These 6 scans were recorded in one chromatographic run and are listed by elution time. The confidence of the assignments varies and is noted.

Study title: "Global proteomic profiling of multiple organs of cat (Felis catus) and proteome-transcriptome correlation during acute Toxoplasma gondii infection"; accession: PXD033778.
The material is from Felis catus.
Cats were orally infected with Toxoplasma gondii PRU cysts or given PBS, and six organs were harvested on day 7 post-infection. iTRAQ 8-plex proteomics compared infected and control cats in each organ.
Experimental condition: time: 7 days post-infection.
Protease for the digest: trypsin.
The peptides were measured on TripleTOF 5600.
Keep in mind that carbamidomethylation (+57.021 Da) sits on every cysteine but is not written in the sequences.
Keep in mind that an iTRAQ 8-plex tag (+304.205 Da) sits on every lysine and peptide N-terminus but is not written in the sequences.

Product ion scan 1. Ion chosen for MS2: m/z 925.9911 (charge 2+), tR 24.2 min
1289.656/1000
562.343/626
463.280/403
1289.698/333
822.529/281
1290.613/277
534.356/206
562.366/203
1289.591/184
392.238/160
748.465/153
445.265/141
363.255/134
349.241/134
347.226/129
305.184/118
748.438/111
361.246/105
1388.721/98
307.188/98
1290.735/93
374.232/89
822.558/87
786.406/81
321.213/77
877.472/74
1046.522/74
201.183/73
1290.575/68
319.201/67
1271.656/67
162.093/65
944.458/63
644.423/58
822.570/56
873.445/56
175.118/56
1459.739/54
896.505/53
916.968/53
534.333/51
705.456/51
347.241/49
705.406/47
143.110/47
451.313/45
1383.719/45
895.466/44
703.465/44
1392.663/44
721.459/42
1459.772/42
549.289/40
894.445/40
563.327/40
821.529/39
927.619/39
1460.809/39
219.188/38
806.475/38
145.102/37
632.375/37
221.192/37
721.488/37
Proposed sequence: SAVPFTASPATSSAPR
Posterior probability: 90%
Annotated peaks: {"y1": 175.118, "y8": 786.406, "y9": 873.445, "y13": 1289.656, "y14": 1388.721, "y15": 1459.739, "b1": 392.238, "b2": 463.280, "b3": 562.343, "b5": 806.475, "y13-H2O": 1271.656, "b2-H2O": 445.265, "a3": 534.356}

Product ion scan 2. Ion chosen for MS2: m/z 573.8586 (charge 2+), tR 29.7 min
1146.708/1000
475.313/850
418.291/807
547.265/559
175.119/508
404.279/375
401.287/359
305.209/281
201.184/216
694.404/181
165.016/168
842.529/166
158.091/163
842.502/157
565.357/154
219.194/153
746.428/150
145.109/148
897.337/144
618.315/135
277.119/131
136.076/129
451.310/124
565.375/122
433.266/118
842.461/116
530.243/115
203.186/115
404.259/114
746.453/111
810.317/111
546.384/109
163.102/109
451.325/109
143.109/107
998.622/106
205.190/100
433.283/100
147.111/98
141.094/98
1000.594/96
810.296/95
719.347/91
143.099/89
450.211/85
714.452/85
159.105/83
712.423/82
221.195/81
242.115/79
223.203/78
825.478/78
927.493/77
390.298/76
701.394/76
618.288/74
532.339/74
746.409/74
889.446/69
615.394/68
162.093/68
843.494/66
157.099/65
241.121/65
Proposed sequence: QVVDLIR
Posterior probability: 45%
Lower-ranked matches: QVVDLLR [45%]
Mass alone cannot separate the I and L versions.
Annotated peaks for the first candidate: {"y1": 175.119, "y3": 401.287, "y5": 615.394, "y6": 714.452, "b1": 433.266, "b2": 532.339, "b4": 746.428, "y1-NH3": 158.091, "b5-NH3": 842.502, "prec-NH3++": 565.357, "prec": 1146.708}

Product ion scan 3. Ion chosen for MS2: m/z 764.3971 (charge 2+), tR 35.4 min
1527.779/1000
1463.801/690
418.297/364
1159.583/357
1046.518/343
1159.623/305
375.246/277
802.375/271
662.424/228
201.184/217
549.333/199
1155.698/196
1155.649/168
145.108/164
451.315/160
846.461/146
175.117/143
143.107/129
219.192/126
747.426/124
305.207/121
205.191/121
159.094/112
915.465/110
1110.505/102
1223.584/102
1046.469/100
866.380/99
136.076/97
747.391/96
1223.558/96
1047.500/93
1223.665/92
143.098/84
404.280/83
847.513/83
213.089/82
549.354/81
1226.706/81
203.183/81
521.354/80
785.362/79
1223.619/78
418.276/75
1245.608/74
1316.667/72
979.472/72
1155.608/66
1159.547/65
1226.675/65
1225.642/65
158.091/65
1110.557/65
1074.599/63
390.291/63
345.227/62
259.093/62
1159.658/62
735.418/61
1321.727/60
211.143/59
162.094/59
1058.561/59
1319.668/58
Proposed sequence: LMLPCLM[+15.9949]SSR
Posterior probability: 90%
Annotated peaks: {"y1": 175.117, "y7": 866.380, "y8": 979.472, "y9": 1110.505, "b1": 418.297, "b2": 549.333, "b3": 662.424, "y1-NH3": 158.091, "y8-CH4SO": 915.465}

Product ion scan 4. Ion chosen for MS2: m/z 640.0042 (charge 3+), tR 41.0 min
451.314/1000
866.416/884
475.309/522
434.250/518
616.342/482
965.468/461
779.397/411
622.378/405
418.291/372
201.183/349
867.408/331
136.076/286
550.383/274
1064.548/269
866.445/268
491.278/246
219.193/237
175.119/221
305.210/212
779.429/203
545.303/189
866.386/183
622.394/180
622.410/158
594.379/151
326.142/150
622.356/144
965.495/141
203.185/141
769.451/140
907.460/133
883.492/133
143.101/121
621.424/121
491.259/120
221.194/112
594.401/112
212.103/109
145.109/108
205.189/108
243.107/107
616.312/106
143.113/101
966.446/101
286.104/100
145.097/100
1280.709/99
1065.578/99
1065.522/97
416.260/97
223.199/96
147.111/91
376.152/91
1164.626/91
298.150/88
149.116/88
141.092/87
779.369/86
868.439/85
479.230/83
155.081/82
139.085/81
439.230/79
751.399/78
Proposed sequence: IGFFNQQYAEQLR
Posterior probability: 99%
Annotated peaks: {"y1": 175.119, "y3": 416.260, "y4": 545.303, "y5": 616.342, "y6": 779.397, "y7": 907.460, "b1": 418.291, "b3": 622.394, "b4": 769.451, "b5": 883.492, "a3": 594.401, "imm Y": 136.076, "intact tag": 305.210}

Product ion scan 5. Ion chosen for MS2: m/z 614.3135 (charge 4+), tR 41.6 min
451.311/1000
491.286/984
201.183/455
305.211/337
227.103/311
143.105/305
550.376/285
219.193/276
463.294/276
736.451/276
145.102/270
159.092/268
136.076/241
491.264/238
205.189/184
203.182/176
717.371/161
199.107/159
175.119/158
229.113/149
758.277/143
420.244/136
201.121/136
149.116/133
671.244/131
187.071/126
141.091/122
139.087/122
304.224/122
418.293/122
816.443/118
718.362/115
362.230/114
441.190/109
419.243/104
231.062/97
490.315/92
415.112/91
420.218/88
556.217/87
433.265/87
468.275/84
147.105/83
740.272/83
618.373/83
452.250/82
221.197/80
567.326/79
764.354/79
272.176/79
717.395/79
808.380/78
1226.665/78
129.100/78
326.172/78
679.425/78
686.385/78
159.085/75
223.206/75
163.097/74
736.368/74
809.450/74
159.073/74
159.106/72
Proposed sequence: WPEVDDDSIEDLGEVK
Posterior probability: 90%
Annotated peaks: {"y1": 451.311, "y2": 550.376, "y3": 679.425, "y4": 736.451, "b1": 491.286, "b3": 717.395, "b4": 816.443, "a1": 463.294, "int PEVD": 441.190, "int PEVDD": 556.217, "int PEVDDD": 671.244, "imm W": 159.092, "intact tag": 305.211}

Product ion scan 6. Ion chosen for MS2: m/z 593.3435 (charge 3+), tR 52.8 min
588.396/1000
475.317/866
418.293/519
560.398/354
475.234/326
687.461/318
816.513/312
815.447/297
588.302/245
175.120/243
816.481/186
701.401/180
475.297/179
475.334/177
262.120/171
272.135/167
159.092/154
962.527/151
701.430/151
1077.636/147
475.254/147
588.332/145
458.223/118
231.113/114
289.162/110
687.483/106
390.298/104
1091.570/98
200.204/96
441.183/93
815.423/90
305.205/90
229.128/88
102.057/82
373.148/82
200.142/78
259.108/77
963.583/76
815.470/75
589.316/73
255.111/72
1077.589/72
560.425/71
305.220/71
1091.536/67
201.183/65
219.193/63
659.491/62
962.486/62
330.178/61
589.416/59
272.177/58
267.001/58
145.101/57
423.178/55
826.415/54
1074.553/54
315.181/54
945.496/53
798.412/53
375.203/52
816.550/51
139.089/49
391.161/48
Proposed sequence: LGLVEFNILWNR
Posterior probability: 99%
Annotated peaks: {"y1": 175.120, "y2": 289.162, "y3": 475.234, "y4": 588.332, "y5": 701.401, "y6": 815.447, "y7": 962.527, "y8": 1091.570, "b1": 418.293, "b2": 475.317, "b3": 588.396, "b4": 687.461, "b5": 816.513, "b6": 963.583, "b7": 1077.636, "y2-NH3": 272.135, "y3-NH3": 458.223, "y6-NH3": 798.412, "y7-NH3": 945.496, "y8-NH3": 1074.553, "a1": 390.298, "a3": 560.398, "int FN": 262.120, "int EFN-H2O": 373.148, "int FNI": 375.203, "int EFN": 391.161, "imm W": 159.092}